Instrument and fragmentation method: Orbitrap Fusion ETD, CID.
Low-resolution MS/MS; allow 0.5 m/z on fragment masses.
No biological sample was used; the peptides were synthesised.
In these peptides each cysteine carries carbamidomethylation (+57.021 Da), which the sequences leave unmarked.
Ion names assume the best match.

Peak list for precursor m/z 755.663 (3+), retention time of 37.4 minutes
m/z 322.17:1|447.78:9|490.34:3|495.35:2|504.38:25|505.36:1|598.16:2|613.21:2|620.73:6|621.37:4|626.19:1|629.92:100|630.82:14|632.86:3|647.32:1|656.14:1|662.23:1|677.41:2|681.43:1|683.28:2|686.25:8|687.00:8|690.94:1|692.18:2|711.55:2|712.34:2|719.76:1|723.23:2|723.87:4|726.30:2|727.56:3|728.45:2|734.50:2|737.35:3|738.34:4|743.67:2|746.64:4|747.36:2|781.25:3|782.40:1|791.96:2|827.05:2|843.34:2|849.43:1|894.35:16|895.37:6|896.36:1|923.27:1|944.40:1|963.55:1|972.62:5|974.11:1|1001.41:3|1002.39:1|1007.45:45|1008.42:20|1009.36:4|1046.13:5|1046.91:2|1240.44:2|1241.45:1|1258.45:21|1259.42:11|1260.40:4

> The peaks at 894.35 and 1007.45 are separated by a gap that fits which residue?
Measured gap 113.10 versus residue mass 113.08: a match to leucine or isoleucine (L/I).

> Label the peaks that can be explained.
y5 (683.28), y8 +GTC (1001.41), y10 +PC (1258.45), y10++ (629.92), y11++ +L (686.25), y14++ +PAL (827.05), b8 (781.25), b9 +L (894.35), b9++ (447.78), b10 +L (1007.45), b10++ (504.38), b12++ +PC (632.86), b18++ (972.62), b19++ +F (1046.13), y10-H2O (1240.44), y10-H2O++ (620.73), y11-H2O++ (677.41), b8 iso1 (782.40), b9 iso1 (895.37), y8 iso1 (1002.39), b10 iso1 (1008.42), y10-H2O iso1 (1241.45), y10 iso1 (1259.42)

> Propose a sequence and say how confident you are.
DSHSGEPALLPCGTCDM(+15.99)VFR
Probability correct: 99%

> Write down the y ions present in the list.
y5, y8, y10, y11 and y14.

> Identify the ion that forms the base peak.
The annotation at m/z 629.92 is y10++, which stands for the last 10 residues (PCGTCDMVFR), charge 2+.